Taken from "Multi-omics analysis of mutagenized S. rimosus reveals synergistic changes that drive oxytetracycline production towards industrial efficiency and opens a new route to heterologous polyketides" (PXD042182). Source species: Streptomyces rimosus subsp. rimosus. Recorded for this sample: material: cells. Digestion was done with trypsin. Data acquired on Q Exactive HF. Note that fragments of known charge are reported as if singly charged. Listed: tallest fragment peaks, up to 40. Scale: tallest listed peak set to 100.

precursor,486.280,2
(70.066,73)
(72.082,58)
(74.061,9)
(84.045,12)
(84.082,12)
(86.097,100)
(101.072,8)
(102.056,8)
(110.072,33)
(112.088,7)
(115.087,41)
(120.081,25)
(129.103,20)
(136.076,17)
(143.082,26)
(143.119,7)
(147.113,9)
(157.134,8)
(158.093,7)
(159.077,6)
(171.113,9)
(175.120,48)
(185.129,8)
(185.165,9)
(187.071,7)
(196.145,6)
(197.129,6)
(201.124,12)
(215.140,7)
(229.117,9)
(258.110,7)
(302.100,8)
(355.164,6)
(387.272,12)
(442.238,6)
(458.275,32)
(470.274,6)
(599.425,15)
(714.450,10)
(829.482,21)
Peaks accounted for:
72.082,V immonium
86.097,L/I immonium
112.088,R-NH3 immonium
115.087,a_2
143.082,b_2
158.093,y_1-NH3
159.077,AD-CO internal
175.120,y_1
187.071,AD internal
201.124,DL-CO internal
229.117,DL internal
258.110,b_3
302.100,ADD internal
387.272,y_3
599.425,y_5
714.450,y_6
829.482,y_7
Call: AADDLVLVR (confidence 99%)
Modifications: none
Molecular formula: C42H74N12O14
Bonds covered: 5 of 8
Source protein: Glutamine synthetase (glnA1, A0ABY3YU97)
Protein's organism: Streptomyces rimosus
Measured neutral mass: 970.545 Da
Residues the ladder does not order: L5-V6, L7-V8